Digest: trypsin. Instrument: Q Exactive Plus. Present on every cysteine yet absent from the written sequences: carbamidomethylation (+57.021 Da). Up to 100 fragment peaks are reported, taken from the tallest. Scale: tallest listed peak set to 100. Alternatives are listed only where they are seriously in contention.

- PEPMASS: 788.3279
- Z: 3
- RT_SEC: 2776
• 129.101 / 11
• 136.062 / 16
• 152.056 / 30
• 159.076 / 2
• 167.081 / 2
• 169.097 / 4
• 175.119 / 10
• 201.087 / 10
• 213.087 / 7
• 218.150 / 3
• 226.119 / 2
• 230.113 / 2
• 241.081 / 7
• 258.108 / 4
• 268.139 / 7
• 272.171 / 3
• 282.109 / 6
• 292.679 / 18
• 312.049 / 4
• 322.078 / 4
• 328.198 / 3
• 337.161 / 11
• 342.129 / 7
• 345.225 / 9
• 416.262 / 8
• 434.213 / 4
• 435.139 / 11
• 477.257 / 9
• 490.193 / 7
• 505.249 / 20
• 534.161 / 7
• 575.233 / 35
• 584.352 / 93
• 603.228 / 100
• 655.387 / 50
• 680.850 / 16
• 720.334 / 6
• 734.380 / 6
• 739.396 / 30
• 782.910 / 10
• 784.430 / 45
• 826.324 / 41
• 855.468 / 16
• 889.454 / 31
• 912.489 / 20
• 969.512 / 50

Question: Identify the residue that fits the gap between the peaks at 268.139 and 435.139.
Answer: The two peaks differ by 167.000; this matches serine (S) with phosphorylation, residue mass 166.998.

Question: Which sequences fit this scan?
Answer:
  [Gln->pyro-Glu]-QRS[Phospho]PAPGS[Phospho]PDEEGGAEAPAAGIR - 99%

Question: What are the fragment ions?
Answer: 175.119 y1, 345.225 y3, 416.262 y4, 584.352 y6, 292.679 y6++, 655.387 y7, 328.198 y7++, 784.430 y8, 855.468 y9, 912.489 y10, 969.512 y11, 720.334 y15++, 268.139 b2, 435.139 b3, 603.228 b5, 337.161 b3-H3PO4, 434.213 b4-H3PO4, 505.249 b5-H3PO4, 342.129 b6-NH3++, 826.324 b8-H3PO4, 575.233 a5, 169.097 int PA, 201.087 int AE, 213.087 int PD, 226.119 int APG, 258.108 int GAE, 322.078 int PGS[Phospho], 534.161 int PGS[Phospho]PD